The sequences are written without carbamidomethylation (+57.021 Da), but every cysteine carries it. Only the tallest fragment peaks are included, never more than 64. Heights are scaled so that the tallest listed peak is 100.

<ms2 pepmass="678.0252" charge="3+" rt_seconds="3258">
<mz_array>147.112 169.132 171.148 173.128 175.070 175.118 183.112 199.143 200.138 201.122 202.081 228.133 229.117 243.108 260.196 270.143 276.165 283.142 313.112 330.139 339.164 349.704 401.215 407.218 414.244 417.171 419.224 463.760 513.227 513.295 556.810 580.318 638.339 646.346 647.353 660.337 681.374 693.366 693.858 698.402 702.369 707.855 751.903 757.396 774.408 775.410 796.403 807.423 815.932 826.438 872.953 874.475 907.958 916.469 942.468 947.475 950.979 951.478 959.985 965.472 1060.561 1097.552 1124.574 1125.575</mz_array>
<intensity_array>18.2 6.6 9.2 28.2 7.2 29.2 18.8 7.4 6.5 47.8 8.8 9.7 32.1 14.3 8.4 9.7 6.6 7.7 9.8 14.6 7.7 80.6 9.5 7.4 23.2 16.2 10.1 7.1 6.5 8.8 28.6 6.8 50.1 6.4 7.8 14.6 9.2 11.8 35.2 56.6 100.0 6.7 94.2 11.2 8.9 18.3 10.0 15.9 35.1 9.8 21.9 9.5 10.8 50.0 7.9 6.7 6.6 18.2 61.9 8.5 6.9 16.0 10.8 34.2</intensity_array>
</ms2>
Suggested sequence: ISSNQVQYSVIDQRPAAR, 0.99
PTMs: none | Theoretical neutral mass: 2031.0498 Da | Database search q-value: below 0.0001 | Source protein: Aldo-keto reductase family 1 member B7-like (LOC115585596, A0A671VUF3) | Residues: 172-189 | Organism: Sparus aurata | Neutral mass: 2031.054 Da | Order not shown by the fragments: Q13-R14, P15-A17
Peak annotations: 173.128 (a2), 175.070 (internal SS), 175.118 (y1), 183.112 (b2-H2O), 200.138 (internal QV-CO), 201.122 (b2), 202.081 (internal SN), 228.133 (internal QV), 229.117 (internal ID), 243.108 (internal NQ), 270.143 (b3-H2O), 330.139 (internal SNQ), 349.704 (y6++), 407.218 (y7++), 414.244 (y4), 417.171 (internal SSNQ), 463.760 (y8++), 513.227 (b5-NH3), 513.295 (y9++), 556.810 (y10++), 638.339 (y11++), 681.374 (y6-NH3), 693.366 (y12-H2O++), 693.858 (y12-NH3++), 698.402 (y6), 702.369 (y12++), 751.903 (y13++), 796.403 (y7-NH3), 807.423 (y14-NH3++), 815.932 (y14++), 872.953 (y15++), 907.958 (y16-NH3++), 916.469 (y16++), 950.979 (y17-H2O++), 951.478 (y17-NH3++), 959.985 (y17++)

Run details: Sample organism: Sparus aurata. The sample: material: skin mucus; treatment: hypoxia. Digestion was done with trypsin. Data acquired on Q Exactive.